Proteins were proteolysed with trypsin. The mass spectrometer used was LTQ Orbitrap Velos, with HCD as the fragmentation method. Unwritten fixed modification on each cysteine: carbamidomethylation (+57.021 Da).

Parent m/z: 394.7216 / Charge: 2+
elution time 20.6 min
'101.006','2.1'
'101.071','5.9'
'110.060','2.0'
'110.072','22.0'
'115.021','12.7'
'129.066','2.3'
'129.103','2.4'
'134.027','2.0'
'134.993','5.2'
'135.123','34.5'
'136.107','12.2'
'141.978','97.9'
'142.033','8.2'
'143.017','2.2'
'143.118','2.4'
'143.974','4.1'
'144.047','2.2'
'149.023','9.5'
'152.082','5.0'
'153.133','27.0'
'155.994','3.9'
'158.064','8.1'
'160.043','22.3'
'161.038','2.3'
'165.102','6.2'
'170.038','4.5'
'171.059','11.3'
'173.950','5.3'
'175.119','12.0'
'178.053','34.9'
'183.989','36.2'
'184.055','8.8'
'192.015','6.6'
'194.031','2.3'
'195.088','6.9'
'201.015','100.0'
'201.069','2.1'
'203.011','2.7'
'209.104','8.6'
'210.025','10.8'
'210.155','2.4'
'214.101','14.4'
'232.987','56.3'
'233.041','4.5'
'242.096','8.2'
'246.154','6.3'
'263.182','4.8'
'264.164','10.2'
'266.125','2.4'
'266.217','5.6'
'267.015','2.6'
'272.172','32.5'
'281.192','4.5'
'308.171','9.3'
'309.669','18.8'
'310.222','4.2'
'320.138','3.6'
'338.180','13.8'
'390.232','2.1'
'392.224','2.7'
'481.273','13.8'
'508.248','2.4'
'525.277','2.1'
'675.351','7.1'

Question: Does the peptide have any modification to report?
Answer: Yes, this peptide carries a heavy SILAC label on K7.

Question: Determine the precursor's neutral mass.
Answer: The calculation (m/z − 1.00728) × 2 returns 787.429 Da.

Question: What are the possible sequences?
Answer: LGHAEQK[Label:13C(6)]
Match confidence: 0.99

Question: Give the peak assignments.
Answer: 153.13 is y1; 281.19 is y2; 481.27 is y4; 309.67 is y5++; 675.35 is y6; 338.18 is y6++; 308.17 is b3; 508.25 is b5; 135.12 is y1-H2O; 136.11 is y1-NH3; 263.18 is y2-H2O; 264.16 is y2-NH3; 392.22 is y3-H2O; 143.12 is a2; 101.07 is imm(Q); 110.07 is imm(H)

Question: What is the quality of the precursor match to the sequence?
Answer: From the calculated m/z, 394.7215, an error of +0.3 ppm follows.

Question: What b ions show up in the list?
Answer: b3 and b5.

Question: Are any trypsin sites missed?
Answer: No missed sites.